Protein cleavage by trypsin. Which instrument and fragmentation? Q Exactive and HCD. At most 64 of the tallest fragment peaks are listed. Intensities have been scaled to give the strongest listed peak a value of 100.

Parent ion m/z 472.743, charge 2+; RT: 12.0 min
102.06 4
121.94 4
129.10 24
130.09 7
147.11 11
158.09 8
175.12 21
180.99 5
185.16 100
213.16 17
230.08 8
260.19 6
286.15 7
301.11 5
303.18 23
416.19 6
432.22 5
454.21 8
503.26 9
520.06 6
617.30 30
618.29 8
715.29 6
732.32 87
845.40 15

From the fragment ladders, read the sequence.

Precursor at m/z 472.743 and 2+, hence neutral mass 943.471 Da.

y-ion ladder, read starting at the C-terminus, from H2O plus a proton (19.018):
y1 175.12: +156.10 = R
y? 303.18: +128.06 = a mass that would fit Q, or A + G
y? 432.22: +129.04 = E
y? 503.26: +71.04 = A
y? 617.30: +114.04 = N
y? 732.32: +115.02 = D
y? 845.40: +113.08 = L/I
Remaining mass between the last y ion and MH+: 99.08 = V

Reading, N- to C-terminus: VLDNAE<gap 128.06>R (unresolved stretches are given as masses). L is written for L/I.

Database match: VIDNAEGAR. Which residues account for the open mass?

128.06 Da is GA, whose residues add up to 128.059.
Whole peptide: calculated 943.472 Da, measured 943.471.

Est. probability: 99%
Fragment annotation:
mz,ion
102.06,immonium E
158.09,y(1)-NH3
175.12,y(1)
185.16,a(2)
213.16,b(2)
230.08,int. DN
286.15,y(3)-NH3
301.11,int. DNA
303.18,y(3)
432.22,y(4)
503.26,y(5)
617.30,y(6)
715.29,y(7)-NH3
732.32,y(7)
845.40,y(8)